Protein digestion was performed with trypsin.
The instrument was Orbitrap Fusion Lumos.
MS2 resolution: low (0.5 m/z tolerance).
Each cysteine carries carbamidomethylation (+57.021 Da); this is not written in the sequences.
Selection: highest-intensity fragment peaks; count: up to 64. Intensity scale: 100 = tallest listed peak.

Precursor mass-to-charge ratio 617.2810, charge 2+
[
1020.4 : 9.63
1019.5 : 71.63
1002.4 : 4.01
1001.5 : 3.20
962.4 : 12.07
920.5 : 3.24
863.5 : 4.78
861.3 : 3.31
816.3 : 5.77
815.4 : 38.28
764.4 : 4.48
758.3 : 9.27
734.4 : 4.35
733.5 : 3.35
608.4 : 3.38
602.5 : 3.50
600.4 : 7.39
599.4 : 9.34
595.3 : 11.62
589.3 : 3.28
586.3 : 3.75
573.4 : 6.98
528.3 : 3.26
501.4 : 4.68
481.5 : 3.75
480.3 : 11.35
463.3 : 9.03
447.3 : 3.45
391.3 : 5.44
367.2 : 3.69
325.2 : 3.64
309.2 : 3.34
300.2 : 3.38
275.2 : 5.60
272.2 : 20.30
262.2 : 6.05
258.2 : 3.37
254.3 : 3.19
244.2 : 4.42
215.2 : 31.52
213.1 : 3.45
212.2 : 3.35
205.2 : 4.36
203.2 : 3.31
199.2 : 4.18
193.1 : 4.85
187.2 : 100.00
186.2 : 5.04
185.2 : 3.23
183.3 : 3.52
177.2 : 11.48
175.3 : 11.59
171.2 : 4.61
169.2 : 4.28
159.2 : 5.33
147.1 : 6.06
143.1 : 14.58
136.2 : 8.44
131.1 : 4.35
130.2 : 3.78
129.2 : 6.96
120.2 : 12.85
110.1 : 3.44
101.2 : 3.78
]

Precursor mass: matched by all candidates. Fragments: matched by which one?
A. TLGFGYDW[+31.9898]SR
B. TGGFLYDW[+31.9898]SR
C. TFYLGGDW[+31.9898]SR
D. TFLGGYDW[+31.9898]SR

A, which is TLGFGYDW[+31.9898]SR. The b and y ions that match come to 10 for A, 6 for B, 4 for C and 6 for D.

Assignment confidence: 0.90
Explained peaks: [(120.2, "imm F"), (136.2, "imm Y"), (175.3, "y1"), (187.2, "a2"), (215.2, "b2"), (254.3, "b3-H2O"), (262.2, "y2"), (272.2, "b3"), (391.3, "a4"), (463.3, "y3-NH3"), (480.3, "y3"), (595.3, "y4"), (608.4, "precursor-H2O²⁺"), (758.3, "y5"), (815.4, "y6"), (816.3, "y6 iso1"), (962.4, "y7"), (1001.5, "y8-H2O"), (1002.4, "y8-NH3"), (1019.5, "y8"), (1020.4, "y8 iso1")]